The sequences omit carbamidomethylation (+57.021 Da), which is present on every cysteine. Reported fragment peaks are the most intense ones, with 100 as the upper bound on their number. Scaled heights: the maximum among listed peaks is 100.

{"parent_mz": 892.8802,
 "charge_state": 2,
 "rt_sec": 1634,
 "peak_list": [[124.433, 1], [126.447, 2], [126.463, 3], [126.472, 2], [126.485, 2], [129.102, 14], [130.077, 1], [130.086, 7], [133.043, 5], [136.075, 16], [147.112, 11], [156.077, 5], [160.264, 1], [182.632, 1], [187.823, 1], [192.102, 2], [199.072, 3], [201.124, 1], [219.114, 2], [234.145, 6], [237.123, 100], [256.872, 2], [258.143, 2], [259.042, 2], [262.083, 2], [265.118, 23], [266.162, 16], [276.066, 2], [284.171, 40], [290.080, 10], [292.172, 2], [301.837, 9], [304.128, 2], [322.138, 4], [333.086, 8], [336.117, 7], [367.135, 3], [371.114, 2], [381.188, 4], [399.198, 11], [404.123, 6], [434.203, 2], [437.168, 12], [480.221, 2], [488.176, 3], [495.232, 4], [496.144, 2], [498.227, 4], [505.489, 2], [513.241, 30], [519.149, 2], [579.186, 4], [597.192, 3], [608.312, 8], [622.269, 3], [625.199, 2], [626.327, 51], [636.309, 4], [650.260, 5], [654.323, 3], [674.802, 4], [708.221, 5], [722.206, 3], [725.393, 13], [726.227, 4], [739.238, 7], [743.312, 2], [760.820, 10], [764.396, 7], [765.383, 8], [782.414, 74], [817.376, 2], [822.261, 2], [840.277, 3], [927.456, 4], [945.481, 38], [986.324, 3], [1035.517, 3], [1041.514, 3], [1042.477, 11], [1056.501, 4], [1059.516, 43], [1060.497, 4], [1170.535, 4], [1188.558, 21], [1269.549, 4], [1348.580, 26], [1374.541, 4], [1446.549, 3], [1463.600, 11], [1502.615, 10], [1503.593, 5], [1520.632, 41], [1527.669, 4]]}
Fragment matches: a2 (237.123) | y7 (782.414) | y5 (626.327) | y9 (1059.516) | y13 (1520.632) | y2 (284.171) | y8 (945.481) | y4 (513.241) | y11 (1348.580) | b2 (265.118) | y10 (1188.558) | y2-H2O (266.162) | imm(Y) (136.075) | y1-H2O (129.102) | y6 (725.393) | b4 (437.168) | y3 (399.198) | y1 (147.112) | y9-NH3 (1042.477) | y12 (1463.600) | internal CE (290.080) | y13 2+ (760.820) | y13-H2O (1502.615) | y7-NH3 (765.383) | internal GDC (333.086) | y5-H2O (608.312) | y7-H2O (764.396) | y1-NH3 (130.086) | internal YGD (336.117) | internal CEN (404.123) | b6-H2O (708.221) | imm(C(cam)) (133.043) | y13-NH3 (1503.593) | y4-H2O (495.232) | y10-H2O (1170.535) | b3 (322.138) | y8-H2O (927.456) | y3-H2O (381.188) | b5-H2O (579.186) | y11 2+ (674.802) | b6 (726.227) | y9-H2O (1041.514) | b8-NH3 (986.324) | b7 (840.277) | internal NDH (367.135) | b5 (597.192) | b7-H2O (822.261) | internal LNDH (480.221) | b3-H2O (304.128) | internal NYGV (434.203) | internal DCEN (519.149) | internal DC (276.066) | internal CE-CO (262.083)
Possible sequences:
#1 TYGDCENYGVLNDHK	0.99
Modified residues: only the fixed ones; Chemical formula: C75H109N21O28S; Monoisotopic mass: 1783.7472 Da; Mass error: -0.7 ppm; Backbone bonds with an ion: 13 of 14; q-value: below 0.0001; Measured neutral mass: 1783.746 Da; Stretches of unproven order: T1-Y2

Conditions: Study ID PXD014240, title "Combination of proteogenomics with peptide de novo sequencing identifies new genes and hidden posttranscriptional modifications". The sample under study is from Sordaria macrospora. Sample conditions: strain: R19027 (wild type); genotype: wild type; genome: PRJNA391581; material: mycelium; time: 7 days; medium: BMM liquid medium; method: trypsin digestion, pH 8. The proteins were cleaved with trypsin.